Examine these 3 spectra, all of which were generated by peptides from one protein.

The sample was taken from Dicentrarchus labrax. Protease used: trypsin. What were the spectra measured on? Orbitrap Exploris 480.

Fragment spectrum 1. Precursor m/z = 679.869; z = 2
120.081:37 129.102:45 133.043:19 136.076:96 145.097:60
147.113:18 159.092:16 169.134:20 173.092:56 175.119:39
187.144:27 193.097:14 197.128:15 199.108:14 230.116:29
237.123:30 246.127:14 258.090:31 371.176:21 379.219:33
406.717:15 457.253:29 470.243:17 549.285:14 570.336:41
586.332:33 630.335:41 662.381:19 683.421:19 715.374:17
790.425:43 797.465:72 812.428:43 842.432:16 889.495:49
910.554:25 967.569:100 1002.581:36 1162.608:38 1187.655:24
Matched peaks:
immonium C(cam): 133.043
a2: 169.134
y1: 175.119
b2: 197.128
PC(cam)L internal: 371.176
b4: 470.243
y4: 549.285
y10++: 630.335
y6: 790.425
y7: 889.495
y8: 1002.581
y9: 1162.608
Hits:
  VPC(cam)LVQIC(cam)TLR, almost certain, 99%
Likely interfering peptide: TAGYGINILGAGPR (2+, m/z 680.37): b2 173.092, y5 457.253, y6 570.336, y7 683.421, y8 797.465, y9 910.554, y10 967.569, y12 1187.655

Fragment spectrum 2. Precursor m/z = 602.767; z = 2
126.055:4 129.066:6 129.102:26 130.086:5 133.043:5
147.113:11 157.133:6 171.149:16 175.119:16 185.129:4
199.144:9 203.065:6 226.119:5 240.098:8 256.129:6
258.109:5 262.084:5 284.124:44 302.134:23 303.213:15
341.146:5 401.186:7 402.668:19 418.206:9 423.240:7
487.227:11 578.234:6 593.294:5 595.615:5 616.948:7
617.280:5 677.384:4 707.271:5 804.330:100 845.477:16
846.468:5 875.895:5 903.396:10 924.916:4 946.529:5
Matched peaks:
immonium C(cam): 133.043
VV-CO internal: 171.149
y1: 175.119
VV internal: 199.144
b2: 203.065
b3-H2O: 284.124
b3: 302.134
y6++: 402.668
y4: 578.234
y5: 707.271
y6: 804.330
y7: 903.396
Hits:
  DSVVPEENC(cam)R, almost certain, 99%

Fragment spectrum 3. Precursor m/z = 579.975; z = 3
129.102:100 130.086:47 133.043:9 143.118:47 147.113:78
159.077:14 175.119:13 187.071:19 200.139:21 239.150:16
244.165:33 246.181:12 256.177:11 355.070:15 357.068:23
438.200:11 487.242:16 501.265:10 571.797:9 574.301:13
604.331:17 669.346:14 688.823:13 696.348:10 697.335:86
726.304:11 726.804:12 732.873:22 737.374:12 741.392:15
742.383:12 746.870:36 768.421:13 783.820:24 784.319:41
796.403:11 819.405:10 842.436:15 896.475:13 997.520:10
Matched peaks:
y1-H2O: 129.102
y1-NH3: 130.086
immonium C(cam): 133.043
y1: 147.113
b2-NH3: 239.150
y2: 246.181
b2: 256.177
prec-NH3+++: 574.301
y6: 604.331
b6: 669.346
b13-NH3++: 688.823
b13++: 697.335
y14-H2O++: 732.873
y7: 741.392
b14++: 746.870
b7: 768.421
b15++: 796.403
y8: 842.436
b8: 896.475
b9: 997.520
Hits:
  VRPVGC(cam)VQTHGSDVVK, almost certain, 99%

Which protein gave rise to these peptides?
A disintegrin and metalloproteinase with thrombospondin motifs 13 (adamts13, A0A8C4IU10).

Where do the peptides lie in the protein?
VRPVGCVQTHGSDVVK (749-764), DSVVPEENCR (1025-1034), VPCLVQICTLR (1043-1053).

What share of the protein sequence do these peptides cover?
37 of 1374 residues covered (3%).